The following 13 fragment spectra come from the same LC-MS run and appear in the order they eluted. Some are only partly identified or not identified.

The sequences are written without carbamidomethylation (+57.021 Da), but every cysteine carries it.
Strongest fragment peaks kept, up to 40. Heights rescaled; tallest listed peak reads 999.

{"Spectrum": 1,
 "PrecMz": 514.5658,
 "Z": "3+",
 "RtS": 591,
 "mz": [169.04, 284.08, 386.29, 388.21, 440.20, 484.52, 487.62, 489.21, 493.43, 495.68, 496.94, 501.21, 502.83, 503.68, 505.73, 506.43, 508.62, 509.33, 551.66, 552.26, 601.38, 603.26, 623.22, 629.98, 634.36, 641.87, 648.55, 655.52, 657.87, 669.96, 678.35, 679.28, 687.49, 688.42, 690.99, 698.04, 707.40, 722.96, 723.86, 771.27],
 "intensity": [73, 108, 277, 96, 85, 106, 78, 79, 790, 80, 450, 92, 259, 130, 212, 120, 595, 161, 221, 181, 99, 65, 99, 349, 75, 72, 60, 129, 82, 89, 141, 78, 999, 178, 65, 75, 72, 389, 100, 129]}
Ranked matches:
1) PADGVAPQQHSCM[Oxidation]K (confidence 0.99)
Modified residues: oxidation on M13
Theoretical neutral mass: 1540.6762 Da
Observed mass: 1540.676 Da
Annotated peaks: 678.35: y5, 551.66: y9 2+, 601.38: y10 2+, 629.98: y11 2+, 687.49: y12 2+, 722.96: y13 2+, 169.04: b2, 284.08: b3, 440.20: b5, 501.21: b10 2+, 508.62: precursor-H2O 3+, 679.28: y5 13C

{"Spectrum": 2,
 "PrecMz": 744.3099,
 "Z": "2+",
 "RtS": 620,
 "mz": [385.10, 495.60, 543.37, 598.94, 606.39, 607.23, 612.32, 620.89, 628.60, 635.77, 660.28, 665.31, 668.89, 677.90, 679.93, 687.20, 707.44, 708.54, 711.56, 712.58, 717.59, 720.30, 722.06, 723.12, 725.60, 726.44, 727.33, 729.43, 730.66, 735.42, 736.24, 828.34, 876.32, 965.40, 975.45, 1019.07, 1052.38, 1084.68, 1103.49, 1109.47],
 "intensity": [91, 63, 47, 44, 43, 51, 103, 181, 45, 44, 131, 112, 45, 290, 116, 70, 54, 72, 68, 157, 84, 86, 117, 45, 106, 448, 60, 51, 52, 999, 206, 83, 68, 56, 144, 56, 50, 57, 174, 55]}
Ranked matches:
1) TGGYGSHSEVQHND (confidence 0.99)
Modified residues: none
Theoretical neutral mass: 1486.6073 Da
Observed mass: 1486.605 Da
Annotated peaks: 385.10: y3, 612.32: y5, 828.34: y7, 965.40: y8, 1052.38: y9, 1109.47: y10, 665.31: y12 2+, 660.28: b7, 876.32: b9, 975.45: b10, 1103.49: b11, 620.89: b12 2+, 677.90: b13 2+, 729.43: b8-H2O, 735.42: precursor-H2O 2+

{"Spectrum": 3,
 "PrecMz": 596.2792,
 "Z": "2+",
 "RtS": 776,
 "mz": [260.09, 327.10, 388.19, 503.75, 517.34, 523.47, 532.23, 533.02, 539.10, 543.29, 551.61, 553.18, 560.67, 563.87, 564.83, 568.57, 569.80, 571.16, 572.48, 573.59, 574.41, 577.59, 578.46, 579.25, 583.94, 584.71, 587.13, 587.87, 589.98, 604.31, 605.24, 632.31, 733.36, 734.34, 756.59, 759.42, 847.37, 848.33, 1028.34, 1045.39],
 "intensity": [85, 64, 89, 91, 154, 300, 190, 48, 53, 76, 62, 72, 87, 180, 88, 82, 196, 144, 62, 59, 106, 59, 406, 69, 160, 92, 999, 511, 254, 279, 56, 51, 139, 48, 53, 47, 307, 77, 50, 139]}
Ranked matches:
1) AGSENESEQLK (confidence 0.99)
Modified residues: none
Theoretical neutral mass: 1190.5415 Da
Observed mass: 1190.544 Da
Annotated peaks: 260.09: y2, 388.19: y3, 517.34: y4, 604.31: y5, 733.36: y6, 847.37: y7, 532.23: y9 2+, 560.67: y10 2+, 1045.39: b10, 327.10: b4-H2O, 571.16: b6-NH3, 1028.34: b10-NH3, 587.13: precursor-H2O 2+, 605.24: y5 13C, 734.34: y6 13C, 848.33: y7 13C

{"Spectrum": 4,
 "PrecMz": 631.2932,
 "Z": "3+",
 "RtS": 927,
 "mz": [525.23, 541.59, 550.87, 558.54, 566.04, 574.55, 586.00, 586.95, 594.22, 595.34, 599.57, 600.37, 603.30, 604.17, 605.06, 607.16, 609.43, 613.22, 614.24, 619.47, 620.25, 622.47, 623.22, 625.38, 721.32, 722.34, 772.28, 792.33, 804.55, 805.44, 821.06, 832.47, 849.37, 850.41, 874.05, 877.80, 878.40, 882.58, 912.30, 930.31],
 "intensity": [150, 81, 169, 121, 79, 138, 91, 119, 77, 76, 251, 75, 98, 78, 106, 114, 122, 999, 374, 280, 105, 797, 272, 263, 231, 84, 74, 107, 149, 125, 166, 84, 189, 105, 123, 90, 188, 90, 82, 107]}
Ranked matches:
1) HNCLCTGSLGAGGSVHHK (confidence 0.99)
Modified residues: only the fixed ones
Theoretical neutral mass: 1890.8577 Da
Observed mass: 1890.858 Da
Annotated peaks: 607.16: y5, 721.32: y7, 792.33: y8, 849.37: y9, 821.06: y16 2+, 878.40: y17 2+, 930.31: b8, 550.87: b10 2+, 912.30: b8-H2O, 525.23: b4 or y11 2+, 625.38: precursor-H2O 3+, 722.34: y7 13C, 850.41: y9 13C

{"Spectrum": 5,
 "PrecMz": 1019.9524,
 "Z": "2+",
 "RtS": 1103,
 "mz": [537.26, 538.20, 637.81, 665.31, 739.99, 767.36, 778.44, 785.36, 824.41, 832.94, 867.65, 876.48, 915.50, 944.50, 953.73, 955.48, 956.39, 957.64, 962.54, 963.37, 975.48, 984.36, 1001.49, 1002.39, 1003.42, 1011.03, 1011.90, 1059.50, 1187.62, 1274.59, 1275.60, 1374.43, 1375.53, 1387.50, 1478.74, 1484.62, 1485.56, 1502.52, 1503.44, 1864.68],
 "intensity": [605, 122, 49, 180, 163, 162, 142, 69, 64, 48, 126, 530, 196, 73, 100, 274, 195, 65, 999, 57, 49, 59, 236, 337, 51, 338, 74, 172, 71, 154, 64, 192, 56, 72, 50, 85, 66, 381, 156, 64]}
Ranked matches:
1) N[Deamidated]GDSGEGFSQGSHLQPHQR (confidence 0.99)
Modified residues: deamidation on N1
Theoretical neutral mass: 2037.8889 Da
Observed mass: 2037.890 Da
Annotated peaks: 537.26: y4, 665.31: y5, 778.44: y6, 915.50: y7, 1002.39: y8, 1059.50: y9, 1187.62: y10, 1274.59: y11, 637.81: y11 2+, 1478.74: y13, 739.99: y13 2+, 832.94: y15 2+, 876.48: y16 2+, 962.54: y18 2+, 1374.43: b14, 1502.52: b15, 1864.68: b18, 984.36: y8-H2O, 867.65: y16-H2O 2+, 1484.62: b15-H2O, 1011.03: precursor-H2O 2+, 538.20: y4 13C, 1003.42: y8 13C, 1275.60: y11 13C, 1375.53: b14 13C, 1503.44: b15 13C

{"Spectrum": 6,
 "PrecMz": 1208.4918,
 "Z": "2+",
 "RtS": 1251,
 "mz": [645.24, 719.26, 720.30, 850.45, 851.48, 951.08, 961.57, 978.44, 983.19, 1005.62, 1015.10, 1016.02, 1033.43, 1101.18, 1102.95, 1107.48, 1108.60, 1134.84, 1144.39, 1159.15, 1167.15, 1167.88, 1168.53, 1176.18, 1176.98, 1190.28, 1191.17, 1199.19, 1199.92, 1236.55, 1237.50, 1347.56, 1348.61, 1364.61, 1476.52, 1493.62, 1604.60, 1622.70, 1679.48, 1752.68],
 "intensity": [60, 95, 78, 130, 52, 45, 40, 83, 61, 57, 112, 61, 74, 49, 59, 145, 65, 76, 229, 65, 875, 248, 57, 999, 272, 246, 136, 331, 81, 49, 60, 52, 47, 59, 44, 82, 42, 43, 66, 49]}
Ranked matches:
1) EQEEM[Oxidation]MQEQEEKMGEQEEK isolated at M+1 (confidence 0.90)
2) EQEEMM[Oxidation]QEQEEKMGEQEEK isolated at M+1 (confidence 0.05)
The site of the modification is ambiguous.
Modified residues: oxidation on M5
Theoretical neutral mass: 2413.9560 Da
Observed mass: 2414.969 Da (M+1 peak)
Annotated peaks for the first candidate: 719.26: y6, 850.45: y7, 978.44: y8, 1107.48: y9, 1236.55: y10, 1364.61: y11, 1493.62: y12, 1752.68: y14, 1015.10: y16 2+, 1347.56: y11-NH3, 1476.52: y12-NH3, 1604.60: y13-NH3, 1033.43: b8-H2O, 1679.48: b13-NH3, 1199.19: precursor-H2O 2+, 1199.92: precursor-NH3 2+, 851.48: y7 13C, 1108.60: y9 13C, 1348.61: y11-NH3 13C

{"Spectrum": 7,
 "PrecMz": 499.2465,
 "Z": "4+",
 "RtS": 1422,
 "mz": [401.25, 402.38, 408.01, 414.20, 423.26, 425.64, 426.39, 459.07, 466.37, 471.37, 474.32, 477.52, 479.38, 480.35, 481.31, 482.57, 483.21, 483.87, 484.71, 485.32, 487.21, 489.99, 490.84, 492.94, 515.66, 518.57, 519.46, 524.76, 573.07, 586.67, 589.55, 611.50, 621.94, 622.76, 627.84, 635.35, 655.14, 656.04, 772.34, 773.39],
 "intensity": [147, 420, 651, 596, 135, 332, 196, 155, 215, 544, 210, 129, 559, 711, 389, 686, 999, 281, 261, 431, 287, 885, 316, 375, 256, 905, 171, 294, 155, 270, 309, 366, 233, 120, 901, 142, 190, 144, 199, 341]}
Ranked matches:
1) LN[Deamidated]GHPPGVWANGSAPHPER (confidence 0.80)
2) LNGHPPGVWAN[Deamidated]GSAPHPER (confidence 0.10)
The site of the modification is ambiguous.
Observed mass: 1992.957 Da
Annotated peaks for the first candidate: 401.25: y3, 635.35: y5, 483.21: y9 2+, 518.57: y10 2+, 611.50: y11 2+, 524.76: y15 3+, 589.55: y17 3+, 627.84: y18 3+, 423.26: b4, 773.39: b8, 480.35: b9 2+, 515.66: b10 2+, 573.07: b11 2+

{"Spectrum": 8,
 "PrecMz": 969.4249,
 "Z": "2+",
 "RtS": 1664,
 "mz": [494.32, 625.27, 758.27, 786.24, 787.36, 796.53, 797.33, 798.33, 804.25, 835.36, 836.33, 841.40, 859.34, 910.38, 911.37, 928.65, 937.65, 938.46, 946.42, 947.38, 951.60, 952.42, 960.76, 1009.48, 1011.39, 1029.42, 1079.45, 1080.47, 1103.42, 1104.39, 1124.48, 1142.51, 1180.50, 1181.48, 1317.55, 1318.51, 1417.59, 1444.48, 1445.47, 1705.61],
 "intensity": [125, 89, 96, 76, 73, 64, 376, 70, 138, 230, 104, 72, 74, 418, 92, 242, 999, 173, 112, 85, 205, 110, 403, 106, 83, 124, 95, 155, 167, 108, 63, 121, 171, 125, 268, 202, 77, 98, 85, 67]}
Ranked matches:
1) SSMSEVHTDEPEDFISK (confidence 0.90)
Modified residues: none
Theoretical neutral mass: 1936.8360 Da
Observed mass: 1936.835 Da
Annotated peaks: 494.32: y4, 835.36: y7, 1079.45: y9, 1180.50: y10, 1317.55: y11, 758.27: b7, 859.34: b8, 1103.42: b10, 1444.48: b13, 796.53: b14 2+, 946.42: y8-H2O, 841.40: b8-H2O, 960.76: precursor-H2O 2+, 836.33: y7 13C, 1104.39: b10 13C, 1181.48: y10 13C, 1318.51: y11 13C, 1445.47: b13 13C

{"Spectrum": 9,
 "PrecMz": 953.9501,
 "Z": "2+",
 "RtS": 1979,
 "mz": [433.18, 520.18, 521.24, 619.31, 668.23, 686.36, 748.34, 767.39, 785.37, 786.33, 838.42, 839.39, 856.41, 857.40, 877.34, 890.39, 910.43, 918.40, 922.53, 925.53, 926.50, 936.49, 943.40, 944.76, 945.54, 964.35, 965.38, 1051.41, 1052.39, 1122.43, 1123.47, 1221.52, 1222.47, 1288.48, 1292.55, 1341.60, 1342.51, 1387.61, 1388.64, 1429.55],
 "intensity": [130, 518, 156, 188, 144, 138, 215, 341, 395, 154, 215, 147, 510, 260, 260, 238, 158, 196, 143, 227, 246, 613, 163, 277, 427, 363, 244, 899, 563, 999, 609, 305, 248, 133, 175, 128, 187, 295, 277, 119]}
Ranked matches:
1) EAITEAAVASSEEVSEER (confidence 0.99)
Modified residues: none
Theoretical neutral mass: 1905.8803 Da
Observed mass: 1905.886 Da
Annotated peaks: 433.18: y3, 520.18: y4, 619.31: y5, 748.34: y6, 877.34: y7, 964.35: y8, 1051.41: y9, 1122.43: y10, 1221.52: y11, 1292.55: y12, 686.36: b7, 785.37: b8, 856.41: b9, 943.40: b10, 1288.48: b13, 1387.61: b14, 668.23: b7-H2O, 767.39: b8-H2O, 838.42: b9-H2O, 944.76: precursor-H2O 2+, 521.24: y4 13C, 786.33: b8 13C, 839.39: b9-H2O 13C, 857.40: b9 13C, 965.38: y8 13C, 1052.39: y9 13C, 1123.47: y10 13C, 1222.47: y11 13C, 1388.64: b14 13C

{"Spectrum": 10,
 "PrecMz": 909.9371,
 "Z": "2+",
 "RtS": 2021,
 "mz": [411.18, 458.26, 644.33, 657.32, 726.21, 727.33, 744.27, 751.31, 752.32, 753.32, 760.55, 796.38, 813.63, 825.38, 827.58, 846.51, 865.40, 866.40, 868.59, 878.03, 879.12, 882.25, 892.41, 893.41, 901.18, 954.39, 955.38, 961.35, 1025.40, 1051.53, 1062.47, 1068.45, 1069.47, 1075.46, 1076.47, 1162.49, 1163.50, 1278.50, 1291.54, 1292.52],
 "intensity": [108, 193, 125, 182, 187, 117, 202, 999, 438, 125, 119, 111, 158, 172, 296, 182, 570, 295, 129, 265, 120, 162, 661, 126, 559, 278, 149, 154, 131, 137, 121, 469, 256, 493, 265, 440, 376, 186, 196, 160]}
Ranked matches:
1) EVAEVESPLNPSCKIM[Oxidation] (confidence 0.99)
Modified residues: oxidation on M16
Theoretical neutral mass: 1817.8539 Da
Observed mass: 1817.860 Da
Annotated peaks: 751.31: y6, 865.40: y7, 1075.46: y9, 1162.49: y10, 1291.54: y11, 760.55: y13 2+, 657.32: b6, 744.27: b7, 954.39: b9, 1068.45: b10, 827.58: b15 2+, 961.35: y8-NH3, 411.18: b4-H2O, 726.21: b7-H2O, 1051.53: b10-NH3, 901.18: precursor-H2O 2+, 752.32: y6 13C, 866.40: y7 13C, 955.38: b9 13C, 1069.47: b10 13C, 1076.47: y9 13C, 1163.50: y10 13C, 1292.52: y11 13C

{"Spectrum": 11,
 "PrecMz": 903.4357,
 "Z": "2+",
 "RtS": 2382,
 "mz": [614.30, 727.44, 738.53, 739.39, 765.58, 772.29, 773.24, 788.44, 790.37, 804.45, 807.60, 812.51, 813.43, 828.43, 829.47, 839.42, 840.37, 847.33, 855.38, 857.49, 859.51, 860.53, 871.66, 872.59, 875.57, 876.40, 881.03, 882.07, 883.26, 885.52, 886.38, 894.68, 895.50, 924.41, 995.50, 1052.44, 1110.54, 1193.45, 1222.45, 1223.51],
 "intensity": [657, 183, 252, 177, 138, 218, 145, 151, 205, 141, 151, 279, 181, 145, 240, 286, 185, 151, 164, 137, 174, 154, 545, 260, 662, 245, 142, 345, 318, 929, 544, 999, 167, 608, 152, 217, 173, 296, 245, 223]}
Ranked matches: unknown
Observed mass: 1804.857 Da

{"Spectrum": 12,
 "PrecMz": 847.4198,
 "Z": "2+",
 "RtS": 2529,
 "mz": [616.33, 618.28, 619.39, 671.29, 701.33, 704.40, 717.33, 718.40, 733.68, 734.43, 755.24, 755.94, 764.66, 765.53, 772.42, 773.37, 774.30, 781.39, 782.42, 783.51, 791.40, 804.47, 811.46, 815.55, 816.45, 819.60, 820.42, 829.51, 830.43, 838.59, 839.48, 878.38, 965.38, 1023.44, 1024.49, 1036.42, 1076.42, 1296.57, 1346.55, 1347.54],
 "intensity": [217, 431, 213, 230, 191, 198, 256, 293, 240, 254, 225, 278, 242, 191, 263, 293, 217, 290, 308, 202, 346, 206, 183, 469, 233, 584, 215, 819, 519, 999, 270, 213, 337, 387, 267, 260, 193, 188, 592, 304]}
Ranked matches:
1) GYYTSVEIYGLDSVK (confidence 0.60)
Observed mass: 1692.825 Da
Annotated peaks: 618.28: y6, 781.39: y7, 1023.44: y9, 671.29: b6, 1076.42: b9, 838.59: precursor-H2O 2+, 619.39: y6 13C, 1024.49: y9 13C

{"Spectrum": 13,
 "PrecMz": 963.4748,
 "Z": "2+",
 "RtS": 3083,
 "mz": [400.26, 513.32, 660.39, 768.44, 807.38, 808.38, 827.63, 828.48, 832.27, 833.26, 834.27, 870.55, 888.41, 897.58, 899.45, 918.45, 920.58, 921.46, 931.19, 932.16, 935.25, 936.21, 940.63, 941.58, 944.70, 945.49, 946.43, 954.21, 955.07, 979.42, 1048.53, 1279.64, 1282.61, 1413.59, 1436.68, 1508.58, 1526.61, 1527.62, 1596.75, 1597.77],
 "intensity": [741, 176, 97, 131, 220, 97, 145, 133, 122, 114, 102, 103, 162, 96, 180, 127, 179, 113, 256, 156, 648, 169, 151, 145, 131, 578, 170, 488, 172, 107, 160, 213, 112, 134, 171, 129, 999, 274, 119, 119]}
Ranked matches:
1) MQMVSSDVLQM[Oxidation]FLPQR (confidence 0.90)
Modified residues: oxidation on M11
Theoretical neutral mass: 1924.9209 Da
Observed mass: 1924.935 Da
Annotated peaks: 400.26: y3, 513.32: y4, 660.39: y5, 807.38: y6, 935.25: y7, 1048.53: y8, 1436.68: y12, 768.44: y13 2+, 1413.59: b12, 1526.61: b13, 918.45: y7-NH3, 1508.58: b13-H2O, 954.21: precursor-H2O 2+, 808.38: y6 13C, 936.21: y7 13C, 1527.62: b13 13C

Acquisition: The sample: run type: standard; material: synthetic tryptic peptide pool. MS/MS on Orbitrap Fusion ETD, fragmentation by CID. The fragment scans are low resolution (about ±0.5 m/z). Material: synthetic peptides.